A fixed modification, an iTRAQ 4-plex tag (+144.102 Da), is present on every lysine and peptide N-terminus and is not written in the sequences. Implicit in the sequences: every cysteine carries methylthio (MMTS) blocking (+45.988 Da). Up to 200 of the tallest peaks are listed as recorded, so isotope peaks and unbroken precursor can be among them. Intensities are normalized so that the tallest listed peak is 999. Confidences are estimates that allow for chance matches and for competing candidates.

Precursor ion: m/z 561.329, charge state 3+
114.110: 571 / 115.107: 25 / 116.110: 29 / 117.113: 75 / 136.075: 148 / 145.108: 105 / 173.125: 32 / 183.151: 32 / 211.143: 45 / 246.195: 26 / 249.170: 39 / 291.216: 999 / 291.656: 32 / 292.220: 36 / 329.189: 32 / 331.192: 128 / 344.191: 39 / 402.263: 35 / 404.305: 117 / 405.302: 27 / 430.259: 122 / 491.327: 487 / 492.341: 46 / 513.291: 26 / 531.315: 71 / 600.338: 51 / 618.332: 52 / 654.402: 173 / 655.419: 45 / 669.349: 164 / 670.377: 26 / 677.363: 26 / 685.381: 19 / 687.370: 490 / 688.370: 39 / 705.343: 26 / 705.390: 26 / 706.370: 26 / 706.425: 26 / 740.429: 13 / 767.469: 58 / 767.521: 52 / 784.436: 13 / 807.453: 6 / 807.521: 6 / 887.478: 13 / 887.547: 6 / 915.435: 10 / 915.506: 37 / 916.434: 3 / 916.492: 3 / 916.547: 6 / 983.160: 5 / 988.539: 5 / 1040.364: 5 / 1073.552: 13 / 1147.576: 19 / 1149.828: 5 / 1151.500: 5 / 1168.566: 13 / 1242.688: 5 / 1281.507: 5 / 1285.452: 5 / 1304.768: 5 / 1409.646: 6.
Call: WVTSSPIIYSLK
Certainty: 0.99
Modifications: only the fixed ones
Formula: C75[13C]6H128N16[15N]2O20
Theoretical neutral mass: 1680.9694 Da
Share of listed intensity explained: 79%
Neutral mass: 1680.965 Da
Peak labels:
114.110	reporter
115.107	reporter
116.110	reporter
117.113	reporter
136.075	immonium Y
183.151	int PI-CO
211.143	int PI
291.216	y1+
292.220	y1+ iso1
331.192	b1+
402.263	a2+
404.305	y2+
430.259	b2+
491.327	y3+
513.291	b3-H2O+
531.315	b3+
600.338	b4-H2O+
618.332	b4+
654.402	y4+
687.370	b5-H2O+
688.370	b5-H2O+ iso1
767.469	y5+
915.506	b7+

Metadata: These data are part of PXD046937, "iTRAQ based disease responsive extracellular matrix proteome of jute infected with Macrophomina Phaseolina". Source organism: Corchorus olitorius. Sample conditions: run type: fraction series; material: seedling extracellular matrix; extract: CaCl2-extracted cell wall proteins; itraq mix: uninfected control (114), Macrophomina phaseolina infected 24 h (115), 48 h (116), 96 h (117); fraction: SCX fraction 1. The protease used was trypsin. Tandem mass spectra were obtained on TripleTOF 6600.